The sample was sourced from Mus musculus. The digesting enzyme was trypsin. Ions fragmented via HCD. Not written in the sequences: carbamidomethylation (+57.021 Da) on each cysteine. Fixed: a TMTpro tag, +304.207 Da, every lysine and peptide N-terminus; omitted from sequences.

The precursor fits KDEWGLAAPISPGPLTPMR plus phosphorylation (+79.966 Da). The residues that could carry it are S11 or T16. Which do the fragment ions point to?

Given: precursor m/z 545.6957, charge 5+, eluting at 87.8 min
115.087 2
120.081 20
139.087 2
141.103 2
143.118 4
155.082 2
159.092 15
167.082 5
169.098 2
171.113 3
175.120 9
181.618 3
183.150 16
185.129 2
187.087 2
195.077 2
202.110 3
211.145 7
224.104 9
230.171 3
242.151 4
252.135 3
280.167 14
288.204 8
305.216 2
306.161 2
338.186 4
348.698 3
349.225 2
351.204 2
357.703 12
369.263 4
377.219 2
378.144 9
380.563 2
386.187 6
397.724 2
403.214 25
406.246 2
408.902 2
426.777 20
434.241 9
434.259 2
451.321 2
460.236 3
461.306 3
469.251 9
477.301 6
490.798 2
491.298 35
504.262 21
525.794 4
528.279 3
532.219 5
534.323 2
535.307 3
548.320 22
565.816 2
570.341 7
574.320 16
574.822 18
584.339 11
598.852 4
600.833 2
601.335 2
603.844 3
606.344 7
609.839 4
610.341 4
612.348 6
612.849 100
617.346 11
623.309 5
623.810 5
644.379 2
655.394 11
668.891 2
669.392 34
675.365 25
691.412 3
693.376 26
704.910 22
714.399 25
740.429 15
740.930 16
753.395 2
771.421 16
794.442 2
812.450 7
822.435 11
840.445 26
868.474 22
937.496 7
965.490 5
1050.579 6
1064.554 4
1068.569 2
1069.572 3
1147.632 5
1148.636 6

Putting the modification on S11 matches y4 at 504.262, y6 at 714.399 and y8 at 868.474; putting it on T16 does not. The modification resides on S11; written in full, KDEWGLAAPIS[Phospho]PGPLTPMR.

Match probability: 99%
Peak assignments: b5^2 = 612.849, b3^2 = 491.298, b6^2 = 669.392, y6 = 714.399, y3 = 403.214, b7^2 = 704.910, y8 = 868.474, y4 = 504.262, b2^2 = 426.777, y11-H3PO4^2 isotope = 574.822, b8^2 isotope = 740.930, y7 = 771.421, internal-PI-CO = 183.150, y11-H3PO4^2 = 574.320, immonium W = 159.092, b8^2 = 740.429, y6^2 = 357.703, b4^2 = 584.339, y5 = 617.346, y1 = 175.120, y9-H3PO4^2 = 469.251, internal-PIS[Phospho] = 378.144, internal-PI = 211.145, y9-H3PO4 = 937.496, y3-NH3 = 386.187, y11-H3PO4 isotope = 1148.636, y10-H3PO4 = 1050.579, y11^2 isotope = 623.810, y11^2 = 623.309, y11-H3PO4 = 1147.632, internal-PIS[Phospho]PG = 532.219, y12-H3PO4^2 isotope = 610.341, b1^2 = 369.263, internal-GLA = 242.151, y12-H3PO4^2 = 609.839, y10-H3PO4^2 = 525.794, internal-GL-CO = 143.118, internal-GL = 171.113, y6-H2O^2 = 348.698, y3^2 = 202.110, b5-H2O^2 = 603.844, internal-PGP = 252.135, whole tag = 305.216, y2 = 306.161, internal-PG = 155.082, internal-AP-CO = 141.103, internal-LA = 185.129, internal-AP = 169.098